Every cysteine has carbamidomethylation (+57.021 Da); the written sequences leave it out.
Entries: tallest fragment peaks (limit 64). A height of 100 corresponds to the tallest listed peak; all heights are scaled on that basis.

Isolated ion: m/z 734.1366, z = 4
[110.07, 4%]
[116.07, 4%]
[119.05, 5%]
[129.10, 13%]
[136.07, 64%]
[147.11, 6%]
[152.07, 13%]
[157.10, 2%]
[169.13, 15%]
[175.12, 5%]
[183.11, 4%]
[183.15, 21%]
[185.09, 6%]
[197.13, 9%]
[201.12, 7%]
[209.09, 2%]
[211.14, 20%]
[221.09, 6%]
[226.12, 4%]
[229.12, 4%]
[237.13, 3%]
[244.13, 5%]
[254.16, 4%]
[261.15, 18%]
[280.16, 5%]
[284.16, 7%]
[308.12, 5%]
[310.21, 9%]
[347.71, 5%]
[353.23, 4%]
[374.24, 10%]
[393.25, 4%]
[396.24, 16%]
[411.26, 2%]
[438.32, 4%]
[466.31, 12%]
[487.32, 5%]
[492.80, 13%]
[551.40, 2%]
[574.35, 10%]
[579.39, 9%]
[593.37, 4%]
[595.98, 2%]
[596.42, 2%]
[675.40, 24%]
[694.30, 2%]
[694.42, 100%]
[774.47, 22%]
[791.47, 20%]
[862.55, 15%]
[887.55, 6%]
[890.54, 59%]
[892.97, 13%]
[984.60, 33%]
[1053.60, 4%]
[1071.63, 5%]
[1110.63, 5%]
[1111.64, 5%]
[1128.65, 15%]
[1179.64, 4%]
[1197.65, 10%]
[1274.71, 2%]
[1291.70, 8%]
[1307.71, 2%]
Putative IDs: none found
Measured neutral mass: 2932.517 Da

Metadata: Sample source (organism): Streptomyces coelicolor A3(2). Recorded for this sample: strain: A3(2); material: 70S ribosome fraction; genotype: wild type; treatment: untreated. Proteins were subjected to digestion with trypsin. Run on Q Exactive, fragmented with HCD.